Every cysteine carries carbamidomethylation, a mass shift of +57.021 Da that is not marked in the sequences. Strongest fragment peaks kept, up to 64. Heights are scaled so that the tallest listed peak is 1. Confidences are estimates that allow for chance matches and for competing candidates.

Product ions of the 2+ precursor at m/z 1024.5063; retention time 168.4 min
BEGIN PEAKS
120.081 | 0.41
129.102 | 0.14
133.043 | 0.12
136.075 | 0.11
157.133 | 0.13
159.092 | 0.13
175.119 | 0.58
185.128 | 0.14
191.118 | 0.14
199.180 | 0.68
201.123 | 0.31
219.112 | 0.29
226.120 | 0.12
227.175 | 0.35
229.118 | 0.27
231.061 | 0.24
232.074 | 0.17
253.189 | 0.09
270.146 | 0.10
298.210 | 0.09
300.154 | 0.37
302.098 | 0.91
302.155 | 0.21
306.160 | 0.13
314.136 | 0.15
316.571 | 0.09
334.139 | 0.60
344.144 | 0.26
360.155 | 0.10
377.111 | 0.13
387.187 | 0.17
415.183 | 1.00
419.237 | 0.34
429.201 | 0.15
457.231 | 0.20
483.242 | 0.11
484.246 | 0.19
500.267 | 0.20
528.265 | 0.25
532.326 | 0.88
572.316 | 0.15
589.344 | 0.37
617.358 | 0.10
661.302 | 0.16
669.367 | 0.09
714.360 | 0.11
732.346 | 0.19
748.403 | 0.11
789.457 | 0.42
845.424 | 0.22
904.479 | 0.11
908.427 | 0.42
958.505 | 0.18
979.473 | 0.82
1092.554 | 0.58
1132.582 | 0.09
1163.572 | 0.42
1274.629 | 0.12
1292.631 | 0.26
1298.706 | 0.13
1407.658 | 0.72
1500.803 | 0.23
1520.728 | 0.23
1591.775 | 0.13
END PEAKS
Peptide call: LIDDAIDEALACTDILMR (near certain)
Modified residues: only the fixed ones
Monoisotopic mass: 2046.9966 Da
Precursor mass error: +0.7 ppm
Share of listed intensity explained: 66%
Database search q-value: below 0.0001
Source protein: Peptidyl-tRNA hydrolase (pth, B4EVR1)
Location: 162-179
Precursor neutral mass: 2046.998 Da
Order taken from the database: T13-D14
Fragment annotation: 133.043 [immonium C(cam)] | 157.133 [internal-AI-CO] | 175.119 [y1] | 185.128 [internal-AI] | 199.180 [a2] | 201.123 [internal-ID-CO] | 227.175 [b2] | 229.118 [internal-ID] | 231.061 [internal-DD] | 232.074 [internal-AC] | 300.154 [internal-DAI] | 302.098 [internal-DDA] | 306.160 [y2] | 344.144 [internal-IDD] | 377.111 [internal-CTD] | 415.183 [internal-IDDA] | 419.237 [y3] | 457.231 [b4] | 500.267 [a5] | 528.265 [b5] | 532.326 [y4] | 748.403 [y6] | 908.427 [y7] | 979.473 [y8] | 1092.554 [y9] | 1163.572 [y10] | 1274.629 [y11-H2O] | 1292.631 [y11] | 1407.658 [y12] | 1520.728 [y13] | 1591.775 [y14]
Probably co-isolated: GHHTDIAIIMGLAGNAPATVDIDSIPGFIR (3+, m/z 1024.87): 589.344 [y5] | 661.302 [b6] | 789.457 [y7] | 845.424 [b8] | 958.505 [b9] | 1500.803 [y14]

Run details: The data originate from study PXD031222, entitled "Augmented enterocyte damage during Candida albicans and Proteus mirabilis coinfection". The study's record names Candida albicans and Proteus mirabilis HI4320. The sample: strain: HI4320; medium: KBM cell culture medium; treatment: none (unconditioned medium); time: 5 h. Protease: trypsin. The experiment used Q Exactive HF as its mass spectrometer.